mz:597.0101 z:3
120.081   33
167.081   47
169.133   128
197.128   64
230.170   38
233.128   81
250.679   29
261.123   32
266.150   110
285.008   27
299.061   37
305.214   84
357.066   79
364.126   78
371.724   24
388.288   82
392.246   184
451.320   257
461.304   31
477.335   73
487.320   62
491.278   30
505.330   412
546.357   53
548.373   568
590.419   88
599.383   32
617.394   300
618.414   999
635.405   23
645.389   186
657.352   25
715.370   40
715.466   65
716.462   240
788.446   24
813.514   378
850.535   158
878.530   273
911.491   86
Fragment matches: {"451.320": "y1", "548.373": "y2", "715.370": "y3", "911.491": "y5", "392.246": "b1", "505.330": "b2", "618.414": "b3", "715.466": "b4", "878.530": "b5", "617.394": "y3-H3PO4", "716.462": "y4-H3PO4", "813.514": "y5-H3PO4", "487.320": "b2-H2O", "477.335": "a2", "590.419": "a3", "850.535": "a5", "169.133": "internal PV-CO", "197.128": "internal PV", "233.128": "internal PY-CO", "261.123": "internal PY", "364.126": "internal PVS[Phospho]", "305.214": "tag ion"}
ID: [TMTpro]-SILPYPVS[Phospho]PK[TMTpro]
P(correct): 99%
Modifications: a TMTpro tag on the N-terminus, phosphorylation on S8 and a TMTpro tag on K10; Formula: C69[13C]14H136N13[15N]4O23P; Calculated monoisotopic mass: 1788.0084 Da; Mass error: +0.1 ppm; From protein: MAX gene-associated protein (Mga, A2AWL7)

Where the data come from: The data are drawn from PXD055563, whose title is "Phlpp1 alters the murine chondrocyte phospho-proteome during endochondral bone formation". Organism(s): Mus musculus. Sample conditions: material: chondrocytes; extract: phosphopeptide enriched (Fe-NTA); fraction: 12. The protease here was trypsin. Mass spectrometer: Orbitrap Fusion Lumos.